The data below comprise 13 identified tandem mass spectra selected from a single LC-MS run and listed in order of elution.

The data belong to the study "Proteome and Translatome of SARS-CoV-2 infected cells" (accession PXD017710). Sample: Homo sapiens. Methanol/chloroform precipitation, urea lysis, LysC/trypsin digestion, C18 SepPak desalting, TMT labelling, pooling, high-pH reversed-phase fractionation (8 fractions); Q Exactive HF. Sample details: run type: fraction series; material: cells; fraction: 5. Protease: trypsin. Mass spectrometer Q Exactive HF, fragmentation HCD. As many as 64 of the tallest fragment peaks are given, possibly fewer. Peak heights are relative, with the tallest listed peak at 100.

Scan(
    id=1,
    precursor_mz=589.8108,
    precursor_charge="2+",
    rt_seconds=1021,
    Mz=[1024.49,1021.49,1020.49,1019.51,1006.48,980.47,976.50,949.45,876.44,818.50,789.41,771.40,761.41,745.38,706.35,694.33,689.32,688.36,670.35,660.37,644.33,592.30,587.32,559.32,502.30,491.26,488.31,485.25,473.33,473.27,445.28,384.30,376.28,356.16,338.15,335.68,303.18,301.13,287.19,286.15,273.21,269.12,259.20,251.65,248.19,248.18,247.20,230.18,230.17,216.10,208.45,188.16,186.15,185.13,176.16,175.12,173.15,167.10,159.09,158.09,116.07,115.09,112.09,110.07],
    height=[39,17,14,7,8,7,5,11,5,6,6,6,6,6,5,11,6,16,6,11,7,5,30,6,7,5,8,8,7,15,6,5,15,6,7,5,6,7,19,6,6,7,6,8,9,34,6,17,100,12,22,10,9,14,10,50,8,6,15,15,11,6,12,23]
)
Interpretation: (+229.16)-GWNTTSQR
Estimated confidence: 99%
Backbone bonds with an ion: 7 of 7
From protein: Nucleoporin NUP42 (NUP42, O15504)
Organism: Homo sapiens
Residues the ladder does not order: none
Explained peaks: y1 175.12 | y2 303.18 | y4 491.26 | y5 592.30 | y6 706.35 | b1 287.19 | b2 473.27 | b3 587.32 | b4 688.36 | b5 789.41 | b6 876.44 | y1-17 158.09 | y2-17 286.15 | y6-17 689.32 | b4-18 670.35 | b5-18 771.40 | a1 259.20 | a2 445.28 | a3 559.32 | a4 660.37 | a5 761.41 | R-17 immonium 112.09 | W immonium 159.09 | whole tag 230.17

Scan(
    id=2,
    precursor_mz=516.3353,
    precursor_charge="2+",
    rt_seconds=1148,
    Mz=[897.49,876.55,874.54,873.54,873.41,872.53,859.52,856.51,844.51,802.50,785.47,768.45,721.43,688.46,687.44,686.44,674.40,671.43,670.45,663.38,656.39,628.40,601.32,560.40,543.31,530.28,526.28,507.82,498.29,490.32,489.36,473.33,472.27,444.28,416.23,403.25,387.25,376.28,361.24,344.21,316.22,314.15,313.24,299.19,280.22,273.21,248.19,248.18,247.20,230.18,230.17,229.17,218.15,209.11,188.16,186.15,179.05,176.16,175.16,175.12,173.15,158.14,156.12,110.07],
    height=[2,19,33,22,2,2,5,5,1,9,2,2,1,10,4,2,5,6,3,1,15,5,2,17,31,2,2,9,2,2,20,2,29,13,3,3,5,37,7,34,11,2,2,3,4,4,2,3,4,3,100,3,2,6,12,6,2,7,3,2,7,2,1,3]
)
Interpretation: (+229.16)-GGGAALK(+229.16)
Estimated confidence: 98%
Backbone bonds with an ion: 5 of 6
From protein: Histone-lysine N-methyltransferase, H3 lysine-36 specific (NSD1, Q96L73)
Organism: Homo sapiens
Residues the ladder does not order: G1-G2
Explained peaks: y1 376.28 | y2 489.36 | y3 560.40 | y4^2 316.22 | y5 688.46 | b2 344.21 | b4 472.27 | b5 543.31 | b6 656.39 | y5-17 671.43 | a4 444.28 | a6 628.40 | prec-17^2 507.82 | whole tag 230.17

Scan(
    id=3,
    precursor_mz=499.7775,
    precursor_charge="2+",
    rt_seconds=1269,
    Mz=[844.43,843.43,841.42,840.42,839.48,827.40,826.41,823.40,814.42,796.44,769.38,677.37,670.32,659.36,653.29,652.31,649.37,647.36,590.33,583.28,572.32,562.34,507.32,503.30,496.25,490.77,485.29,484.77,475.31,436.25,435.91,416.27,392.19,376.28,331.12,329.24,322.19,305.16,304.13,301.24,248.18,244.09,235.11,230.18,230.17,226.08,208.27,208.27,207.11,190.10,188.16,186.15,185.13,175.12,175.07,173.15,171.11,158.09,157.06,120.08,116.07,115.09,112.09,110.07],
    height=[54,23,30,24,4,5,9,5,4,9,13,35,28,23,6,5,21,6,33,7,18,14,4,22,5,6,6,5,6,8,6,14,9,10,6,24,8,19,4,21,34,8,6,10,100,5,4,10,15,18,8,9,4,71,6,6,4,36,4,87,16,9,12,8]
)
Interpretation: (+229.16)-VSSSSFR
Estimated confidence: 99%
Backbone bonds with an ion: 6 of 6
From protein: Bifunctional coenzyme A synthase (COASY, Q13057)
Organism: Homo sapiens
Residues the ladder does not order: none
Explained peaks: y1 175.12 | y2 322.19 | y4 496.25 | y5 583.28 | y6 670.32 | b1 329.24 | b2 416.27 | b3 503.30 | b4 590.33 | b5 677.37 | y1-17 158.09 | y2-17 305.16 | y3-17 392.19 | y6-18 652.31 | y6-17 653.29 | b3-18 485.29 | b4-18 572.32 | b5-18 659.36 | a1 301.24 | a3 475.31 | a4 562.34 | a5 649.37 | prec-18^2 490.77 | int SS-18 157.06 | int SS 175.07 | int SF-28 207.11 | int SF 235.11 | R-17 immonium 112.09 | F immonium 120.08 | whole tag 230.17

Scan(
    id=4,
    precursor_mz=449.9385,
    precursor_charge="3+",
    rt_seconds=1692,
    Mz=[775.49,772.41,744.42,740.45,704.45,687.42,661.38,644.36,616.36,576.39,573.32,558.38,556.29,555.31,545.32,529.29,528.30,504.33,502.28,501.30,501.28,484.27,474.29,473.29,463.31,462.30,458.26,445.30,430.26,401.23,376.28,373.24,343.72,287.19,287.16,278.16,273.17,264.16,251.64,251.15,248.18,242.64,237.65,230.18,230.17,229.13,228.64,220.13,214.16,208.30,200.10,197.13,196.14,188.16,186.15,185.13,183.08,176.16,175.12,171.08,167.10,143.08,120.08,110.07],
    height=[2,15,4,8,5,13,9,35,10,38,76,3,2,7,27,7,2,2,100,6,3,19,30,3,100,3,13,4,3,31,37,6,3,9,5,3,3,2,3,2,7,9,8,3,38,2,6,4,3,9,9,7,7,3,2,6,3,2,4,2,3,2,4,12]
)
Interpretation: (+229.16)-GNTAAQLSK(+229.16)
Estimated confidence: 99%
Backbone bonds with an ion: 8 of 8
From protein: Leukocyte elastase inhibitor (SERPINB1, P30740)
Organism: Homo sapiens
Residues the ladder does not order: none
Explained peaks: y1 376.28 | y2 463.31 | y3 576.39 | y4 704.45 | y5 775.49 | y7^2 474.29 | b1 287.19 | b2 401.23 | b3 502.28 | b4 573.32 | b5 644.36 | b6 772.41 | y2-18 445.30 | y3-18 558.38 | y4-17 687.42 | y4-18^2 343.72 | b3-18 484.27 | b4-18 555.31 | b4-17 556.29 | a2 373.24 | a4 545.32 | a5 616.36 | a6 744.42 | int AA 143.08 | int AQ 200.10 | whole tag 230.17

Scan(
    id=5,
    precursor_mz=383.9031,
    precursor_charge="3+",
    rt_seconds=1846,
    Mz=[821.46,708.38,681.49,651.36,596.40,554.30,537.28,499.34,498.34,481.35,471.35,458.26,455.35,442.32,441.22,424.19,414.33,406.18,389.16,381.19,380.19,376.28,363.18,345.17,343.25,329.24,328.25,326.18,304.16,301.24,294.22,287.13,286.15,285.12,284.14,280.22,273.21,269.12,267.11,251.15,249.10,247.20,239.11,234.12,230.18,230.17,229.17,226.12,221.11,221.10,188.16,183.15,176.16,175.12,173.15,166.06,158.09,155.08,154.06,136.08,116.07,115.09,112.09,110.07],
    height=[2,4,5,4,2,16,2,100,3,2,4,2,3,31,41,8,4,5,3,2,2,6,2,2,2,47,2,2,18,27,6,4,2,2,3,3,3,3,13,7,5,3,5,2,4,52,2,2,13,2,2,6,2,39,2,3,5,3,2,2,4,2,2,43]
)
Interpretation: (+229.16)-VLGPIHER
Estimated confidence: 99%
Backbone bonds with an ion: 7 of 7
From protein: UDP-N-acetylglucosamine--dolichyl-phosphate N-acetylglucosaminephosphotransferase (DPAGT1, Q9H3H5)
Organism: Homo sapiens
Residues the ladder does not order: none
Explained peaks: y1 175.12 | y2 304.16 | y3 441.22 | y3^2 221.11 | y4 554.30 | y5 651.36 | y5^2 326.18 | y6 708.38 | y7 821.46 | b1 329.24 | b2 442.32 | b3 499.34 | b4 596.40 | y1-17 158.09 | y2-18 286.15 | y2-17 287.13 | y3-17 424.19 | y4-17 537.28 | a1 301.24 | a2 414.33 | a3 471.35 | int GP 155.08 | int HE-28 239.11 | int HE-18 249.10 | int IH 251.15 | int HE 267.11 | int IHE 380.19 | H immonium 110.07 | R-17 immonium 112.09 | whole tag 230.17

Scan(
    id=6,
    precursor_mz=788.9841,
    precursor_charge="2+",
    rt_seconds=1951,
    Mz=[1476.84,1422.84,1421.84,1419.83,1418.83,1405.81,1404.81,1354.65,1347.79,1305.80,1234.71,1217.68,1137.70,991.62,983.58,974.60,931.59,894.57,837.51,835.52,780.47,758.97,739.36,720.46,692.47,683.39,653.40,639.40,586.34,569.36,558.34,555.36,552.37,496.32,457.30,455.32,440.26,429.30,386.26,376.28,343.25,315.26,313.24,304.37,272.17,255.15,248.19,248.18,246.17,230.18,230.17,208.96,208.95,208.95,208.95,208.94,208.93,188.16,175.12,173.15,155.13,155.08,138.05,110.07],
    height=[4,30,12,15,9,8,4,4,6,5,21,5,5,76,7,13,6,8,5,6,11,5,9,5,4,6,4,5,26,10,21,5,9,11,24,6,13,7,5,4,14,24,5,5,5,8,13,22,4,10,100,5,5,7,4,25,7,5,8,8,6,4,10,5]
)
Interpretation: (+229.16)-INEPPK(+229.16)PAPR
Estimated confidence: 99%
Backbone bonds with an ion: 7 of 9
From protein: Disabled homolog 2 (DAB2, P98082)
Organism: Homo sapiens
Residues the ladder does not order: P5-K6, P7-A8
Explained peaks: y1 175.12 | y2 272.17 | y4 440.26 | y6 894.57 | y7 991.62 | y7^2 496.32 | y9 1234.71 | b1 343.25 | b2 457.30 | b3 586.34 | b4 683.39 | b6 1137.70 | b6^2 569.36 | b8 1305.80 | b8^2 653.40 | y2-17 255.15 | y7-17 974.60 | y9-17 1217.68 | a1 315.26 | a2 429.30 | a3 558.34 | prec-17^2 780.47 | int PK(+229.16) 455.32 | int PPK(+229.16) 552.37 | int PPK(+229.16)PA 720.46 | whole tag 230.17

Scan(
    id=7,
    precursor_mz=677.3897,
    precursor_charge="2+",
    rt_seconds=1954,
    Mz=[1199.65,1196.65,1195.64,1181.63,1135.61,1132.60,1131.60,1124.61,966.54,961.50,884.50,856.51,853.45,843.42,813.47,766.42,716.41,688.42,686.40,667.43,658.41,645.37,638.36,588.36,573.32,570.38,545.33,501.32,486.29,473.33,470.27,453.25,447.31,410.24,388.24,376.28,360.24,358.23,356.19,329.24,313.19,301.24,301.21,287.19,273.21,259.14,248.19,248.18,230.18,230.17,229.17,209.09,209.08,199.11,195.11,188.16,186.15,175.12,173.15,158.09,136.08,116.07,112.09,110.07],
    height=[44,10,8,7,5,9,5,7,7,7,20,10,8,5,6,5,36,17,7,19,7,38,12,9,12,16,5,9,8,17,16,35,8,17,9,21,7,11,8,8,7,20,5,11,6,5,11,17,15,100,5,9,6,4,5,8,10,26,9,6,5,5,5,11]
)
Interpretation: (+229.16)-GTLSGAPAPPTR
Estimated confidence: 99%
Backbone bonds with an ion: 9 of 11
From protein: Kinesin-like protein KIFC1 (KIFC1, Q9BW19)
Organism: Homo sapiens
Residues the ladder does not order: P9-T11
Explained peaks: y1 175.12 | y4 470.27 | y6 638.36 | y8 766.42 | y9 853.45 | y10 966.54 | b1 287.19 | b2 388.24 | b3 501.32 | b4 588.36 | b5 645.37 | b6 716.41 | b7 813.47 | b8 884.50 | y1-17 158.09 | y2-17 259.14 | y3-17 356.19 | y4-17 453.25 | a2 360.24 | a3 473.33 | a6 688.42 | a8 856.51 | R-17 immonium 112.09 | whole tag 230.17

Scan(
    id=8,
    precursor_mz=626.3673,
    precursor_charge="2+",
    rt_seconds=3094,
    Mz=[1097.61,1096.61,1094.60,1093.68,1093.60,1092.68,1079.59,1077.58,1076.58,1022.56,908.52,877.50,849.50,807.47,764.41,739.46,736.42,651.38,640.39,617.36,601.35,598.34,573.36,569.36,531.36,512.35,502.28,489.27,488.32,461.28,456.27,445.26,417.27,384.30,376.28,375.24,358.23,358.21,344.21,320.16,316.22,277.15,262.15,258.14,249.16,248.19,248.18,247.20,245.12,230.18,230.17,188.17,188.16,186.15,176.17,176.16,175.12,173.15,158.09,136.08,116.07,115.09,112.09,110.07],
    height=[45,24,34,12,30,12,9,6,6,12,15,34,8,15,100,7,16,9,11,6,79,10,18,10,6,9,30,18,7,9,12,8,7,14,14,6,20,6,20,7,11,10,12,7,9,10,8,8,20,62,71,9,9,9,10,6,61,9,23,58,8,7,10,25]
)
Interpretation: (+229.16)-NTGVYLISR
Estimated confidence: 99%
Backbone bonds with an ion: 8 of 8
From protein: 2-hydroxyacylsphingosine 1-beta-galactosyltransferase (UGT8, Q16880)
Organism: Homo sapiens
Residues the ladder does not order: none
Explained peaks: y1 175.12 | y2 262.15 | y3 375.24 | y4 488.32 | y5 651.38 | y7 807.47 | y8 908.52 | b1 344.21 | b2 445.26 | b3 502.28 | b4 601.35 | b5 764.41 | b6 877.50 | y1-17 158.09 | y2-17 245.12 | y3-17 358.21 | a1 316.22 | a2 417.27 | a4 573.36 | a5 736.42 | a6 849.50 | prec-18^2 617.36 | int YL-28 249.16 | int TGV 258.14 | int YL 277.15 | int GVY 320.16 | R-17 immonium 112.09 | Y immonium 136.08 | whole tag 230.17

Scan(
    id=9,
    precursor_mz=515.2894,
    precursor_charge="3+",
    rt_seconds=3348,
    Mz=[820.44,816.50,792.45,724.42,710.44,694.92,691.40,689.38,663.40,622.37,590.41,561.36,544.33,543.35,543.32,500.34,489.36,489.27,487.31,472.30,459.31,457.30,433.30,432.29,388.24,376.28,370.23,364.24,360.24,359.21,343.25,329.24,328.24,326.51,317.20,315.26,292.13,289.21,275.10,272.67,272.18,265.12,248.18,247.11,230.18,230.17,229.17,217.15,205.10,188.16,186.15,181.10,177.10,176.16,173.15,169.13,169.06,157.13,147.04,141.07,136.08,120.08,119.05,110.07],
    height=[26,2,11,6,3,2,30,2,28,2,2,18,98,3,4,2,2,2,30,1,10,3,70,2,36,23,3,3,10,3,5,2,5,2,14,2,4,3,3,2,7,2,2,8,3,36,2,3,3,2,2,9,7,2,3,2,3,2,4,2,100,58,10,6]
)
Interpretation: (+229.16)-SAVGFEYQGK(+229.16)
Estimated confidence: 99%
Backbone bonds with an ion: 9 of 9
From protein: Src substrate cortactin (CTTN, Q14247)
Organism: Homo sapiens
Residues the ladder does not order: none
Explained peaks: y1 376.28 | y2 433.30 | y2^2 217.15 | y3 561.36 | y4 724.42 | b1 317.20 | b2 388.24 | b3 487.31 | b4 544.33 | b5 691.40 | b6 820.44 | y3-18 543.35 | y3-17^2 272.67 | b2-18 370.23 | a1 289.21 | a2 360.24 | a3 459.31 | a5 663.40 | a6 792.45 | int GF-28 177.10 | int GF 205.10 | int YQ 292.13 | F immonium 120.08 | Y immonium 136.08 | whole tag 230.17

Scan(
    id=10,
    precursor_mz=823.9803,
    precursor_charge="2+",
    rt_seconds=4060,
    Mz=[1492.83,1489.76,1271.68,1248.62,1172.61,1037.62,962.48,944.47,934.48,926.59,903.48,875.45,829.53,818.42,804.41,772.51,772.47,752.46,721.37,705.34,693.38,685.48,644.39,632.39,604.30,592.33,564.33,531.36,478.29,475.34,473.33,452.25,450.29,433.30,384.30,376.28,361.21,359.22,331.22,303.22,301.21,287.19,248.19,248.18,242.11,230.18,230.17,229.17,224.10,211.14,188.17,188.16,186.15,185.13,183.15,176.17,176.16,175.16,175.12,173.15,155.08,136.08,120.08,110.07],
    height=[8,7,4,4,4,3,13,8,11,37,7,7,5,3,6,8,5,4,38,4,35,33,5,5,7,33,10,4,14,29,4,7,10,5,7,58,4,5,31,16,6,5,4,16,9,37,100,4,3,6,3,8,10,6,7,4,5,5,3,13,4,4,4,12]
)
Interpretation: (+229.16)-TFNEPGSPIVK(+229.16)
Estimated confidence: 99%
Backbone bonds with an ion: 9 of 10
From protein: PH-interacting protein (PHIP, Q8WWQ0)
Organism: Homo sapiens
Residues the ladder does not order: P8-I9
Explained peaks: y1 376.28 | y2 475.34 | y4 685.48 | y5 772.51 | y6 829.53 | y7 926.59 | b1 331.22 | b2 478.29 | b3 592.33 | b4 721.37 | b5 818.42 | b6 875.45 | b7 962.48 | b9 1172.61 | b10 1271.68 | y8-18 1037.62 | b7-18 944.47 | a1 303.22 | a2 450.29 | a3 564.33 | a4 693.38 | a7 934.48 | int PG 155.08 | int PI-28 183.15 | int PI 211.14 | int PGS-18 224.10 | int PGS 242.11 | int PGSPI 452.25 | F immonium 120.08 | whole tag 230.17

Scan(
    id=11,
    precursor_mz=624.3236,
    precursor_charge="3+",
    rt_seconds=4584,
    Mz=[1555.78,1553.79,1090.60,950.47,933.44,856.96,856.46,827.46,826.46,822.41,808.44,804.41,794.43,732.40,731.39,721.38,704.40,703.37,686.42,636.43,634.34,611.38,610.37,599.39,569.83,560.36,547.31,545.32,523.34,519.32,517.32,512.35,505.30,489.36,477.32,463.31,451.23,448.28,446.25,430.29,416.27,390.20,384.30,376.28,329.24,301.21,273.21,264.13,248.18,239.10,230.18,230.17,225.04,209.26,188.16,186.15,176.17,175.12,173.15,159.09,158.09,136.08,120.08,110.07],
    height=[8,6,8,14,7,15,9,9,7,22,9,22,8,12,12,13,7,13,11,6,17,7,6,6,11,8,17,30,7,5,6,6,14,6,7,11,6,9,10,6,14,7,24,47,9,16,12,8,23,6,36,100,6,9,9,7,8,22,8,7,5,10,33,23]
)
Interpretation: (+229.16)-VSMSSTVQGSNIFER
Estimated confidence: 99%
Backbone bonds with an ion: 8 of 14
From protein: Syndecan-4 (SDC4, P31431)
Organism: Homo sapiens
Residues the ladder does not order: T6-V7, Q8-I12, F13-E14
Explained peaks: y1 175.12 | y3 451.23 | y8 950.47 | b1 329.24 | b2 416.27 | b3 547.31 | b4 634.34 | b5 721.38 | y1-17 158.09 | y8-17 933.44 | b5-18 703.37 | b6-18 804.41 | a3 519.32 | int IFE 390.20 | F immonium 120.08 | whole tag 230.17

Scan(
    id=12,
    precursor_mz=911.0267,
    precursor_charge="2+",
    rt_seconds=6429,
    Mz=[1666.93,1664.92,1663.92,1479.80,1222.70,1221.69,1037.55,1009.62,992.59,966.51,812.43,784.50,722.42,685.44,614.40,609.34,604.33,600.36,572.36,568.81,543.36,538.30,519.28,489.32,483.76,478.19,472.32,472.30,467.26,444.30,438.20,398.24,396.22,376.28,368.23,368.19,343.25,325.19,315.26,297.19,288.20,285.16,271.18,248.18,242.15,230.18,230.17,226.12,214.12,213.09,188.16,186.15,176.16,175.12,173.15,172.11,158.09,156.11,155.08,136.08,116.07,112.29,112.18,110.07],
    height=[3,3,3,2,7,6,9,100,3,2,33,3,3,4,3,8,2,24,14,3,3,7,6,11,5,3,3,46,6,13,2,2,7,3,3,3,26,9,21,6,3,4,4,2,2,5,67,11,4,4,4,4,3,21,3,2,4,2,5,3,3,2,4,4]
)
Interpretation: (+229.16)-LEQPDPGAVAAAAILR
Estimated confidence: 99%
Backbone bonds with an ion: 12 of 15
From protein: Triokinase/FMN cyclase (TKFC, Q3LXA3)
Organism: Homo sapiens
Residues the ladder does not order: P4-D5, P6-G7, A13-I14
Explained peaks: y1 175.12 | y2 288.20 | y4 472.32 | y5 543.36 | y6 614.40 | y7 685.44 | y8 784.50 | y11 1009.62 | y13 1221.69 | b1 343.25 | b2 472.30 | b3 600.36 | b5 812.43 | b7 966.51 | b8 1037.55 | y1-17 158.09 | y2-17 271.18 | y11-17 992.59 | a1 315.26 | a2 444.30 | a3 572.36 | int PG 155.08 | int PD 213.09 | int AAA 214.12 | int QP 226.12 | int AVA 242.15 | int AAAA 285.16 | int PGAV 325.19 | int PGAVA 396.22 | int QPDP 438.20 | int PGAVAA 467.26 | whole tag 230.17 | y13 iso1 1222.70

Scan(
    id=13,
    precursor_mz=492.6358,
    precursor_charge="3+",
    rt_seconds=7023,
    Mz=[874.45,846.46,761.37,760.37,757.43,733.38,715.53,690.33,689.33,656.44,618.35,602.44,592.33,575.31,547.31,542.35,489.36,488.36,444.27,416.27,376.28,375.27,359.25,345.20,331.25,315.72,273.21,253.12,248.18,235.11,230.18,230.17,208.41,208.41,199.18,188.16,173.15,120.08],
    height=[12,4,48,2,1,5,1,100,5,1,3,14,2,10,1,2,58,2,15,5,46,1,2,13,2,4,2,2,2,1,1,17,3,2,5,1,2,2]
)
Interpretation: (+229.16)-DVMDALILK(+229.16)
Estimated confidence: 99%
Backbone bonds with an ion: 8 of 8
From protein: Leucine-rich repeat-containing protein 47 (LRRC47, Q8N1G4)
Organism: Homo sapiens
Residues the ladder does not order: none
Explained peaks: y1 376.28 | y2 489.36 | y3 602.44 | y4 715.53 | b1 345.20 | b2 444.27 | b3 575.31 | b4 690.33 | b5 761.37 | b6 874.45 | y1-17 359.25 | a2 416.27 | a3 547.31 | a5 733.38 | a6 846.46 | whole tag 230.17